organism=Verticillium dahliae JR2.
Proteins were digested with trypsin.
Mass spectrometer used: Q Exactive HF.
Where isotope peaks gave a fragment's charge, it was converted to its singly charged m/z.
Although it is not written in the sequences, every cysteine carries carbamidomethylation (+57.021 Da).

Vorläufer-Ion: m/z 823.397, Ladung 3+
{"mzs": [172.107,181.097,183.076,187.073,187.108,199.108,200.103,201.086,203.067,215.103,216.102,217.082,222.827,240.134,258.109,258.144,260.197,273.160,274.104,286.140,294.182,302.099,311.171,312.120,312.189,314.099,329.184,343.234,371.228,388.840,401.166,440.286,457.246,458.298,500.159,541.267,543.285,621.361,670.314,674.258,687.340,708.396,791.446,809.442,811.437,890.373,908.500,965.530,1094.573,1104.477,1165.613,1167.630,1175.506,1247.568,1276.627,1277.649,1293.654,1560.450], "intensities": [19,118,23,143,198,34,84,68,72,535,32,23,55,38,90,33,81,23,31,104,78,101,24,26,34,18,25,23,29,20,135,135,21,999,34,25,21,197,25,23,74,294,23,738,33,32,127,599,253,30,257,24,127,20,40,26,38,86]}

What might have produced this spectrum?
VDADSEGSKNTAQAEGVTSYPTIK
Conf.: very high, 99%
Next best: none

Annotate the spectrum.
172.107: internal-AQ-CO | 181.097: internal-PT-H2O | 183.076: internal-AE-H2O | 187.073: internal-DA | 187.108: a2+ | 199.108: internal-PT | 200.103: internal-AQ | 201.086: internal-AE | 203.067: internal-DS | 215.103: b2+ | 217.082: internal-SE | 258.109: internal-AEG | 258.144: a3+ | 260.197: y2+ | 274.104: internal-ADS | 286.140: b3+ | 294.182: internal-PTI-H2O | 302.099: internal-DAD | 312.189: internal-PTI | 343.234: y3-H2O+ | 401.166: b4+ | 440.286: y4-H2O+ | 458.298: y4+ | 621.361: y5+ | 674.258: b7+ | 708.396: y6+ | 809.442: y7+ | 908.500: y8+ | 965.530: y9+ | 1094.573: y10+ | 1104.477: b11+ | 1165.613: y11+ | 1175.506: b12+ | 1276.627: y12-NH3+ | 1293.654: y12+